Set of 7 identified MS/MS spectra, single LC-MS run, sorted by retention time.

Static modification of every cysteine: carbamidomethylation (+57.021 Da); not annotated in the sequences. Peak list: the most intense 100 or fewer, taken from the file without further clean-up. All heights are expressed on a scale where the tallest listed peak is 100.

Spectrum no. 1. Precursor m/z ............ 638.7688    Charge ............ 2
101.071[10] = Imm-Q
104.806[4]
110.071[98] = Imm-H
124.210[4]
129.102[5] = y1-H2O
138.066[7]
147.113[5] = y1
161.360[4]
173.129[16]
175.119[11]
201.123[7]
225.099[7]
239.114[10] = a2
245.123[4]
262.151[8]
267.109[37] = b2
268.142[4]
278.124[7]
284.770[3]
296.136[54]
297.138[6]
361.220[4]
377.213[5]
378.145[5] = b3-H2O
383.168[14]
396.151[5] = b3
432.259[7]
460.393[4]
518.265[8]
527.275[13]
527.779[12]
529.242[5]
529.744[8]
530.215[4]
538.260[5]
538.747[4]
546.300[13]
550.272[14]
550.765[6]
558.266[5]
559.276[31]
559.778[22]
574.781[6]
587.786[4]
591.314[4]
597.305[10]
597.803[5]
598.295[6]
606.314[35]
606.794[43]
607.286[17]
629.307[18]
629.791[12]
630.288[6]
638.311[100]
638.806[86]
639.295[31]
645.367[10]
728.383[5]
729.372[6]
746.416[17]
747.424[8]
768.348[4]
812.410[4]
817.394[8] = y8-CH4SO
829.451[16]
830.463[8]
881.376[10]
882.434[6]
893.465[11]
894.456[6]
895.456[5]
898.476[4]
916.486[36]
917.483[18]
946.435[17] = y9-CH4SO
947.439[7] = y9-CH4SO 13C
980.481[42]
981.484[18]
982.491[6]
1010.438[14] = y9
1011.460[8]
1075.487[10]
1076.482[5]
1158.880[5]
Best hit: HEEGPSAM[Oxidation]M[Oxidation]QK [strong]
Elemental formula: C50H81N15O20S2
Explained intensity: 18%
Looks chimeric with: TGHSM[Oxidation]TVNAVSR [z=2] - y1 175.119, y2 262.151, b3 296.136, y3 361.220, b4 383.168, y4 432.259, y5 546.300, y6 645.367, y7 746.416, y9 980.481

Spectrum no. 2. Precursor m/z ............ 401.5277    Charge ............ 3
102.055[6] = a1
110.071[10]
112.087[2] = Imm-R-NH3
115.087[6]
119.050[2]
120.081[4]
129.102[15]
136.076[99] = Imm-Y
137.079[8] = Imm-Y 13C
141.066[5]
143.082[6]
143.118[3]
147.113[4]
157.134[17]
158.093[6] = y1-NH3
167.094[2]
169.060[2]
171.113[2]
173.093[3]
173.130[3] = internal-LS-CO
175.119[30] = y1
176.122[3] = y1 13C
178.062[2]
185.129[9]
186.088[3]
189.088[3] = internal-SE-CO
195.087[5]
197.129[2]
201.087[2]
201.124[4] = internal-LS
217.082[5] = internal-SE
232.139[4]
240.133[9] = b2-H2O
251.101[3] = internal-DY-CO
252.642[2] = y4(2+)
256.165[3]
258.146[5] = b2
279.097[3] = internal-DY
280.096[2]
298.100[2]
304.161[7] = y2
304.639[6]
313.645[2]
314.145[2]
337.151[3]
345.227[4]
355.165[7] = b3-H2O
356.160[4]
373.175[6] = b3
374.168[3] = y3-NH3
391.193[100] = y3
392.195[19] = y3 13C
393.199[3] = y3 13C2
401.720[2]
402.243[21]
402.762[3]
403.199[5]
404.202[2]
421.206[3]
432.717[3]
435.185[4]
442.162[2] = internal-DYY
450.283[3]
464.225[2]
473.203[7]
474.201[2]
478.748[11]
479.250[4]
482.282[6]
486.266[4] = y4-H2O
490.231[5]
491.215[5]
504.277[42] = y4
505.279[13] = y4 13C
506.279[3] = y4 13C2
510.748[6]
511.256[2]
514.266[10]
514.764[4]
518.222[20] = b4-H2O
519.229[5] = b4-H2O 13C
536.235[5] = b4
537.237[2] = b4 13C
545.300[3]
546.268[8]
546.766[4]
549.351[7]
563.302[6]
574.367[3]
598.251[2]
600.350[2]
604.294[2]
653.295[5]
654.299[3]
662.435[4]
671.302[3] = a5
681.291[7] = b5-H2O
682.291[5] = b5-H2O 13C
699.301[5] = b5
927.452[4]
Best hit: EKDYYLSER [very strong]
Elemental formula: C53H79N13O19
Explained intensity: 60%
Species: Rhizobium johnstonii

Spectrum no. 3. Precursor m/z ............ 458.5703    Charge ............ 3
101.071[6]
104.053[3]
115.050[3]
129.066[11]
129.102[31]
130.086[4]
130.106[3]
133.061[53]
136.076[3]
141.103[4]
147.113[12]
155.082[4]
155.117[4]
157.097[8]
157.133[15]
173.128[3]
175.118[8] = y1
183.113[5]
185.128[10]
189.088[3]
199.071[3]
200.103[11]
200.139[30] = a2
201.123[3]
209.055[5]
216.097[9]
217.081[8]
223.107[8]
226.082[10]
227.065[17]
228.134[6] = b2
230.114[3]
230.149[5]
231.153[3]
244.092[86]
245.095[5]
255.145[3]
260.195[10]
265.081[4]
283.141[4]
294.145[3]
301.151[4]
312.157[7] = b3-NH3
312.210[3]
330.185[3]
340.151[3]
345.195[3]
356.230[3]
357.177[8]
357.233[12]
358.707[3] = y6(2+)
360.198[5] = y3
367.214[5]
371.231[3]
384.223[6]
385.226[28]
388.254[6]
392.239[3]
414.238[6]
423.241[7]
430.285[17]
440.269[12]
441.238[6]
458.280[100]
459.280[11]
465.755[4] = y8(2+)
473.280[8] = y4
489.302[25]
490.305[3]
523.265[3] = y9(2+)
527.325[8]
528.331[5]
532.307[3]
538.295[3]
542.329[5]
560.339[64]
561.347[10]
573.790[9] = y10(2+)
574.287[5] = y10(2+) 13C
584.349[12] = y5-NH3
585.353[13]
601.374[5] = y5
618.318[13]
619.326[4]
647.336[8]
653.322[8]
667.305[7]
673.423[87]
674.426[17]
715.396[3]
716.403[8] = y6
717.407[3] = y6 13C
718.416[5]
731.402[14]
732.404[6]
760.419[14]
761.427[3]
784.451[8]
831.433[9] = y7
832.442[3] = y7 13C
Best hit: NITDVDDKINAR [strong]
Elemental formula: C56H96N18O22
Explained intensity: 12%

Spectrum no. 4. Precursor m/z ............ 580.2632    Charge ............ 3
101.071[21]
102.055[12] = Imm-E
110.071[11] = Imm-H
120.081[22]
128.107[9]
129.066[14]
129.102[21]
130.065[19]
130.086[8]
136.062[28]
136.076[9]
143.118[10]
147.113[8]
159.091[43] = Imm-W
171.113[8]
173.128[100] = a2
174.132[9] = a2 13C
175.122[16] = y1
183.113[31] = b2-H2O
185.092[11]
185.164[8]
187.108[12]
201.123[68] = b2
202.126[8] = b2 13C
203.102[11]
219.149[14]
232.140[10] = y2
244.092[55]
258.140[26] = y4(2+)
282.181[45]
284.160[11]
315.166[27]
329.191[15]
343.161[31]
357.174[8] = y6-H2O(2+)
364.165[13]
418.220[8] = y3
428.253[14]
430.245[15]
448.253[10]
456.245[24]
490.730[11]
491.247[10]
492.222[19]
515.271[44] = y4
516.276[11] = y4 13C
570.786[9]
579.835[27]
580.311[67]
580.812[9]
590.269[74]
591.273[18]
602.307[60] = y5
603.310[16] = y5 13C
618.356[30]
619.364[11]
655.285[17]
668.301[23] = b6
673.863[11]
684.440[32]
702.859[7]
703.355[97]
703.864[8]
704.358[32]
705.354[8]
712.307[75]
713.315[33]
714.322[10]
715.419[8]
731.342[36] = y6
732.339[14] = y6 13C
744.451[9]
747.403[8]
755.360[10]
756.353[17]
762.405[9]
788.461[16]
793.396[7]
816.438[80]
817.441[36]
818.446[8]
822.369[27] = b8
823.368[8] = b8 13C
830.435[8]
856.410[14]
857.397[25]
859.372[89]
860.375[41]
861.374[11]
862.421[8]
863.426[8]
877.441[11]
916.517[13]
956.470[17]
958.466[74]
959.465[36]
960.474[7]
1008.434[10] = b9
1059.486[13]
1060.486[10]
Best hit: LSSHNEPGWESPWGR [strong]
Elemental formula: C77H107N23O24
Explained intensity: 26%

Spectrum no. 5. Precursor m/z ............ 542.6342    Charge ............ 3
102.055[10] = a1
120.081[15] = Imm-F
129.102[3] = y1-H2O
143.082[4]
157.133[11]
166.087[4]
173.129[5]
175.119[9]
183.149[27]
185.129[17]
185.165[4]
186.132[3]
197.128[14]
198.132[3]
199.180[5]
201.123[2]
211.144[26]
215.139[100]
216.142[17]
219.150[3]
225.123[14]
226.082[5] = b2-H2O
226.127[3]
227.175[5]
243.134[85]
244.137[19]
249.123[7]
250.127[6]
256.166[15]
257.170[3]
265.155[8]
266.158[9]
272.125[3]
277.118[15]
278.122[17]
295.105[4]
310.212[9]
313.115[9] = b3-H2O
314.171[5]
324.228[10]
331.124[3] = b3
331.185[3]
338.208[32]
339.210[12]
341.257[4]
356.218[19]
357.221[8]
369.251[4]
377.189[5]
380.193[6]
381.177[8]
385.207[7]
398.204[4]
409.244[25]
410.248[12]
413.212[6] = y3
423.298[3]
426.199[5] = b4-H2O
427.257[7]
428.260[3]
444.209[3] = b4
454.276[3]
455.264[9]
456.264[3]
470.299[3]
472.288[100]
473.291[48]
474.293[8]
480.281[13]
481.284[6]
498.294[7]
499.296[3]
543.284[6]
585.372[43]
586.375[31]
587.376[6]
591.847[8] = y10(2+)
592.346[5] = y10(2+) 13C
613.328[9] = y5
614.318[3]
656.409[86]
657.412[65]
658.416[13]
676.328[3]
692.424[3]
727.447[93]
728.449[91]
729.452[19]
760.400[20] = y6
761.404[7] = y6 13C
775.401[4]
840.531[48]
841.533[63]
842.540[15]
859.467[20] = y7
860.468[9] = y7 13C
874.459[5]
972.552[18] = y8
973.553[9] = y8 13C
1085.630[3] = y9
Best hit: ENSIPIIVFSIHEK [strong]
Elemental formula: C75H120N18O22
Explained intensity: 10%
Looks chimeric with: ELLAALPSLR [z=2] - y1 175.119, b2 243.134, b3 356.218, b4 427.257, y4 472.288, b5 498.294, y5 585.372, y6 656.409, y7 727.447, y8 840.531

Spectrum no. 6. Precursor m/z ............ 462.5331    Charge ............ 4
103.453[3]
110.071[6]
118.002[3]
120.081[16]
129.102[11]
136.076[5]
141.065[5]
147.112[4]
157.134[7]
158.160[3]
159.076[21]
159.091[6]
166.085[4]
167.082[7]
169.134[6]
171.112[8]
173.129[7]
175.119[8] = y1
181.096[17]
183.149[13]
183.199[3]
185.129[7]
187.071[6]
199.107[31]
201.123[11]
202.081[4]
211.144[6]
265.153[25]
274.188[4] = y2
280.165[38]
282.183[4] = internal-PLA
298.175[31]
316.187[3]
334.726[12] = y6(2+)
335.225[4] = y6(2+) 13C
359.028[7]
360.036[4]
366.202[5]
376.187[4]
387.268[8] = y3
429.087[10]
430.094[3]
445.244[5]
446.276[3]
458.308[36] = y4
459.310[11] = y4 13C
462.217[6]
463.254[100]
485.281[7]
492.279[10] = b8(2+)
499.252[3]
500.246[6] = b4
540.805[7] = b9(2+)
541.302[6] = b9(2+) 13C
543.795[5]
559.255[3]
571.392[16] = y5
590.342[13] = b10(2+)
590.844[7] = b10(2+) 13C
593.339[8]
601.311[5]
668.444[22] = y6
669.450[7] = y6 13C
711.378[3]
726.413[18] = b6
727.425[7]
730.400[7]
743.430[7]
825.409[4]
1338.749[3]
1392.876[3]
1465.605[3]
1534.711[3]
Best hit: RLDDILKEPVPLALVR [very strong]
Elemental formula: C84H147N23O23
Explained intensity: 27%

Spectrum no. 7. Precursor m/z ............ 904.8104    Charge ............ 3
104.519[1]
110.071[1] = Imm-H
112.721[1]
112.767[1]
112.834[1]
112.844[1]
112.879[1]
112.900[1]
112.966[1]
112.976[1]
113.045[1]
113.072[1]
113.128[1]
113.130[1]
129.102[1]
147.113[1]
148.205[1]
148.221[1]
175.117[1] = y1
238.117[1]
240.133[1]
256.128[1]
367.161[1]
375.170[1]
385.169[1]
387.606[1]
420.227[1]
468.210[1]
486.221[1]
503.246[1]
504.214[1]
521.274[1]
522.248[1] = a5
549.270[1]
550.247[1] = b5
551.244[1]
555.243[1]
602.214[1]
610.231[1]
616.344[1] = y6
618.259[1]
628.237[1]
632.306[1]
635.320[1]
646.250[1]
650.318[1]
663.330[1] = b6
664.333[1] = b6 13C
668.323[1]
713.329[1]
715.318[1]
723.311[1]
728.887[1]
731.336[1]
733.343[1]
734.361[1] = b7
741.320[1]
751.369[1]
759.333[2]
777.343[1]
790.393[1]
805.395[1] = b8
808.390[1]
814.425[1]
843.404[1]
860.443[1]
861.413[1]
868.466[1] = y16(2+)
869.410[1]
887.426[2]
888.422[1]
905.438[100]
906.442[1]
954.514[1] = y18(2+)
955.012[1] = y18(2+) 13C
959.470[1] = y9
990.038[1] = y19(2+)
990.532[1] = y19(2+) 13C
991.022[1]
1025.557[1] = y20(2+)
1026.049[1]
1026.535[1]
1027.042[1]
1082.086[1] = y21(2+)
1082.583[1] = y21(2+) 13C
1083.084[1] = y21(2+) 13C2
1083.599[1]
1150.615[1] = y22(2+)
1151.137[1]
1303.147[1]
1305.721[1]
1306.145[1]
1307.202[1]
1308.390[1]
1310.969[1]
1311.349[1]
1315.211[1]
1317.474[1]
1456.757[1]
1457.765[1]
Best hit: [Gln->pyro-Glu]-QVAMHIAATAPLAIRPEEVDAAVAER [strong]
Elemental formula: C118H194N34O37S
Explained intensity: 2%

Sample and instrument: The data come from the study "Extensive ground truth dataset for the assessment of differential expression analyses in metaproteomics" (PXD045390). Proteins were subjected to digestion with trypsin. Which instrument and fragmentation? Orbitrap Exploris 480 and HCD.